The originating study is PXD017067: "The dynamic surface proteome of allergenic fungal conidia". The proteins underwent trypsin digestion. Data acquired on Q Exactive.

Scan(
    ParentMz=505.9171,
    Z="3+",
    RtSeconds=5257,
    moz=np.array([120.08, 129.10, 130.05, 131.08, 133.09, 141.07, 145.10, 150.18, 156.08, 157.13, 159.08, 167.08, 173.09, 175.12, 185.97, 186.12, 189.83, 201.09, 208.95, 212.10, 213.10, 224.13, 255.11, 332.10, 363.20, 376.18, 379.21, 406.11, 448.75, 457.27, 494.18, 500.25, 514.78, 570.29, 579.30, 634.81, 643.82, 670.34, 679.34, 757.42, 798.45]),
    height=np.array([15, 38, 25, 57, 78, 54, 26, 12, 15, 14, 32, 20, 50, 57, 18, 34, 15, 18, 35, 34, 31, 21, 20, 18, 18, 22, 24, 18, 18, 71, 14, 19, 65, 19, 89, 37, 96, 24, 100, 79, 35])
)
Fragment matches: 131.08: a2; 141.07: b2-H2O; 145.10: int TA-CO; 159.08: b2; 173.09: int TA; 175.12: y1; 201.09: int AE; 212.10: b3-H2O; 363.20: y3; 379.21: y7++; 448.75: y8-NH3++; 457.27: y8++; 514.78: y9++; 570.29: y10-H2O++; 579.30: y10++; 634.81: y11-H2O++; 643.82: y11++; 670.34: y12-H2O++; 679.34: y12++; 757.42: y7
Assignment: GTAEEDRPPSLSTR [firm]
Theoretical neutral mass: 1514.7325 Da; Matched intensity: 65%; Observed mass: 1514.729 Da; Termini: one end was not made by the enzyme